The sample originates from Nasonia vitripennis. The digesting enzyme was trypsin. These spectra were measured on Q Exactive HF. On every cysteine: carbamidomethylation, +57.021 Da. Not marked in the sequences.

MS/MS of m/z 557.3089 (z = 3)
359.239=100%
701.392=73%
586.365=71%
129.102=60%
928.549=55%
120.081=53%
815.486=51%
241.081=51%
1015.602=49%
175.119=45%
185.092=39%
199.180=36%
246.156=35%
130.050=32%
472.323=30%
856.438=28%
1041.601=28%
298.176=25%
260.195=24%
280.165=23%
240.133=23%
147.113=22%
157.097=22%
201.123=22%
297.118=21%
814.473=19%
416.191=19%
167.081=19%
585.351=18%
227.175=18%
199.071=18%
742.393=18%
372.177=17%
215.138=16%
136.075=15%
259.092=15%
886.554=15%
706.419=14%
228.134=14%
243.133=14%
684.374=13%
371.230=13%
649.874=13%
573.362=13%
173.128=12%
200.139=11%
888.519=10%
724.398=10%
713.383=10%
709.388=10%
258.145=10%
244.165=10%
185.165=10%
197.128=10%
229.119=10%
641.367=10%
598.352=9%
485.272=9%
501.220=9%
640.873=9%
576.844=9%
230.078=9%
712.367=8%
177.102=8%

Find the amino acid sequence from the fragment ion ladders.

Precursor (3+) at m/z 557.3089: neutral mass 1668.905 Da.

y ions in order from the C-terminus, measured from water plus a proton (19.018):
y1 175.119: +156.101 = R
y2 246.156: +71.037 = A
y3 359.239: +113.083 = L/I
y4 472.323: +113.084 = L/I
y5 586.365: +114.042 = N
y6 701.392: +115.027 = D
y7 814.473: +113.081 = L/I
y9 1041.601: +227.128 = a gap that fits A + R, or L/I + N, or Q + V (order open)
Between the last y ion and the whole peptide (MH+): 628.31 = residues left unassigned

b ions, from the N-terminus, starting at a proton (1.007):
b1 130.050: +129.043 = possibly E
b2 259.092: +129.042 = E
b3 372.177: +113.085 = L/I
b4 501.220: +129.043 = E
b6 742.393: +241.173 = a gap that fits K + L/I (order open)
b7 856.438: +114.045 = N

Joining the ladders at b 501.220 and y 1041.601: 128.10 = K
Joining the ladders at b 742.393 and y 1041.601: 113.07 = L/I

Partial sequence: [129.043 Da]ELEKLNLDNLLAR. I and L are not distinguished.

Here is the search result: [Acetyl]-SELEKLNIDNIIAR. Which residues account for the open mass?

129.043 = [Acetyl]-S (calculated 129.043)
The whole peptide comes to 1668.905 Da, against 1668.905 measured.

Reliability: near certain
Ion assignments: y1 at 175.119; y2 at 246.156; y3 at 359.239; y4 at 472.323; y5 at 586.365; y6 at 701.392; y7 at 814.473; y9 at 1041.601; y10++ at 585.351; y11++ at 649.874; y12++ at 706.419; b1 at 130.050; b2 at 259.092; b3 at 372.177; b4 at 501.220; b6 at 742.393; b7 at 856.438; b8++ at 485.272; y6-NH3 at 684.374; y10-NH3++ at 576.844; y11-H2O++ at 640.873; y11-NH3++ at 641.367; b2-H2O at 241.081; int II-CO at 199.180; int LN-CO at 200.139; int ID-CO at 201.123; int EL-CO at 215.138; int II at 227.175; int LN at 228.134; int ID at 229.119; int DN at 230.078; int EK-H2O at 240.133; int EL at 243.133; int EK at 258.145; int LEK at 371.230
Probably co-isolated: PSLLEALELK (2+), giving y1 at 147.113; b2 at 185.092; y2 at 260.195; b3 at 298.176; y5 at 573.362; y7 at 815.486; y9 at 1015.602